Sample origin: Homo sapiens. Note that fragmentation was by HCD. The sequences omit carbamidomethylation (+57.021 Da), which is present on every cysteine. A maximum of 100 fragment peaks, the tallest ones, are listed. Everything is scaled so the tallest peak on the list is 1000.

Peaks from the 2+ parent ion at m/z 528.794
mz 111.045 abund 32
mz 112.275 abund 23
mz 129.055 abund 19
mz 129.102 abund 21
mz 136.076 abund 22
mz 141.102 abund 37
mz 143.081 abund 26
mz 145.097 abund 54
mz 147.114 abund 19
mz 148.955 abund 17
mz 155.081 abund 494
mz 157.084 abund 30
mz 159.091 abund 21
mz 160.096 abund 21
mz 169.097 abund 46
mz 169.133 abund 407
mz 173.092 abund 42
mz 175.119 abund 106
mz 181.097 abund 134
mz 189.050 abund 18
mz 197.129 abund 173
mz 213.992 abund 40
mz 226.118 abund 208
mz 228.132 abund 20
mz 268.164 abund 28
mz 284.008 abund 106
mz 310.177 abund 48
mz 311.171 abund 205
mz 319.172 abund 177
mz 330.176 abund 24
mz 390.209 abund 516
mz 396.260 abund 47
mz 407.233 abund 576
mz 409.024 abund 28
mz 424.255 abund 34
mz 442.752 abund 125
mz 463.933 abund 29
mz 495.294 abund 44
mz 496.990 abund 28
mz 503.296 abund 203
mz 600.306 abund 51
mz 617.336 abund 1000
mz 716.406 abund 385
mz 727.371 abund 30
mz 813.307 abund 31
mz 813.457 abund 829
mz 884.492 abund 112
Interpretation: ATAPVNIAGSR, confident
PTMs: none
Chemical formula: C44H77N15O15
Intensity explained: 88%
Bonds covered: 8 of 10
From protein: Serine/arginine repetitive matrix protein 2 (SRRM2, Q9UQ35)
Protein positions: 2346-2356
Order not fixed by the main ion series: A1-T2, G9-S10
What each peak is:
141.102: int(AP-CO)
145.097: a(2)+
155.081: b(2)-H2O+
169.097: int(AP)
169.133: int(PV-CO)
173.092: b(2)+
175.119: y(1)+
197.129: int(PV)
226.118: b(3)-H2O+
228.132: int(NI)
268.164: int(APV)
311.171: int(PVN)
319.172: y(3)+
390.209: y(4)+
407.233: y(8)++
424.255: int(PVNI)
442.752: y(9)++
495.294: int(PVNIA)
503.296: y(5)+
600.306: y(6)-NH3+
617.336: y(6)+
716.406: y(7)+
813.457: y(8)+
884.492: y(9)+